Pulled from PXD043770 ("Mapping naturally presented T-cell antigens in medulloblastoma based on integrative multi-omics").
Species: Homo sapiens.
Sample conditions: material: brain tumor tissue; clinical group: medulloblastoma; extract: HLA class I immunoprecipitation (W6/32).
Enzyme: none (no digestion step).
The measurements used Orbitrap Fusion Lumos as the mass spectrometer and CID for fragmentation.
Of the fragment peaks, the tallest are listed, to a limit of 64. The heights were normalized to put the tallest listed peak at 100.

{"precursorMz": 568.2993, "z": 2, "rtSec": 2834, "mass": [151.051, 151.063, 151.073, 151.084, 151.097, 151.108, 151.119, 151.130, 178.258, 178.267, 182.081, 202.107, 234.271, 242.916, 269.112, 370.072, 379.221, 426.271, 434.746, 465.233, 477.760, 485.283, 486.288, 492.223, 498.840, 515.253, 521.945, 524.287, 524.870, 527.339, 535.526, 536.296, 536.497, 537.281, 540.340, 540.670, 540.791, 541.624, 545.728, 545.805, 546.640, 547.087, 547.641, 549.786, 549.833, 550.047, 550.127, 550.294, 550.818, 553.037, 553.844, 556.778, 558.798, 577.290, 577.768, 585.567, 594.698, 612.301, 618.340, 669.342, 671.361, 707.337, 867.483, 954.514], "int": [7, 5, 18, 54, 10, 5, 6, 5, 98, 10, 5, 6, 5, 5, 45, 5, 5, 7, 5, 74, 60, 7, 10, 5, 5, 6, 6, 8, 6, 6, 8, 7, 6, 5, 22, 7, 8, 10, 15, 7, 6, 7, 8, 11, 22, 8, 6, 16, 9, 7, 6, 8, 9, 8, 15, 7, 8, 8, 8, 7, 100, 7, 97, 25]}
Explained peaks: 182.081 y1 | 269.112 y2 | 465.233 y4 | 477.760 b9^2 | 524.287 b5 | 612.301 y5 | 671.361 b6 | 867.483 b8 | 954.514 b9
Match: RPAQAFPVSY [90%]
Molecular formula: C53H78N14O14
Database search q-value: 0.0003
From protein: Proto-oncogene tyrosine-protein kinase receptor Ret (RET, P07949)
Location: 678-687
Protein's organism: Homo sapiens
Measured neutral mass: 1134.584 Da